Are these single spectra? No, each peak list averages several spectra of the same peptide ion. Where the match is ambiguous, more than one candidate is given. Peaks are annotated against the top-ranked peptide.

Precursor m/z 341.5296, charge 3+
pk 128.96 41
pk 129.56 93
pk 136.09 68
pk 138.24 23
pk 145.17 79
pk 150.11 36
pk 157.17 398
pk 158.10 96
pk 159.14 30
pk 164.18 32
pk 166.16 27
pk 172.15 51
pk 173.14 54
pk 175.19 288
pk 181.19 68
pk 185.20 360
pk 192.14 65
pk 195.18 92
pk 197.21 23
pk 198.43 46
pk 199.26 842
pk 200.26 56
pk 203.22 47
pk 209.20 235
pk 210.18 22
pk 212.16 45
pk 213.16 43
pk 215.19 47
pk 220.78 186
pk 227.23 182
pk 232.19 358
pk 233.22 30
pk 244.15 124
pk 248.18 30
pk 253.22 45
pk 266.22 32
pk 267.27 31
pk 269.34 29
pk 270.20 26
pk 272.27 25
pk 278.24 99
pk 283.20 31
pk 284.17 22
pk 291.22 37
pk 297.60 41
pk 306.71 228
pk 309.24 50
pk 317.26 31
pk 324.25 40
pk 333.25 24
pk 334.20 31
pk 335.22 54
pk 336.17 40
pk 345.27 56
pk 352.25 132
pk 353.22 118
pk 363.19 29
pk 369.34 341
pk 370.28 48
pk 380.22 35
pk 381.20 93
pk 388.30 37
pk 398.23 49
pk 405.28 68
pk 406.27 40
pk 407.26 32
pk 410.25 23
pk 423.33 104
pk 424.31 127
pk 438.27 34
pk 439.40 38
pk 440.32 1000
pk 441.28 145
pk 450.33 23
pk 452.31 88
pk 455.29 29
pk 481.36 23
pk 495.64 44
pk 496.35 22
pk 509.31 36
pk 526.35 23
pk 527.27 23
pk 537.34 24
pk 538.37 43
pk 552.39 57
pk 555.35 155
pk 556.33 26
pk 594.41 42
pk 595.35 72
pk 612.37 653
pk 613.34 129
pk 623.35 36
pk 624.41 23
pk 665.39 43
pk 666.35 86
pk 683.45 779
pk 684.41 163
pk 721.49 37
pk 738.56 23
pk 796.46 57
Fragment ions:
* 440.32 = y4
* 199.26 = a2
* 683.45 = y7
* 612.37 = y6
* 157.17 = y1-H2O
* 185.20 = y3++
* 232.19 = y2
* 369.34 = y3
* 175.19 = y1
* 209.20 = b2-H2O
* 306.71 = y6++
* 220.78 = y4++
* 227.23 = b2
* 684.41 = y7 isotope
* 555.35 = y5
* 441.28 = y4 isotope
* 352.25 = y3-NH3
* 613.34 = y6 isotope
* 423.33 = y4-NH3
* 278.24 = y5++
* 666.35 = y7-NH3
* 796.46 = y8
* 370.28 = y3 isotope
* 556.33 = y5 isotope
Ranked matches:
#1 ILLAGDAHGR (high, 99%)
Theoretical neutral mass: 1021.5669 Da
Explained intensity: 67%
Bond coverage: 8 of 9

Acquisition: The sample is from Zea mays. How were the ions fragmented? By HCD. Expect fragment mass errors of up to 0.5 m/z.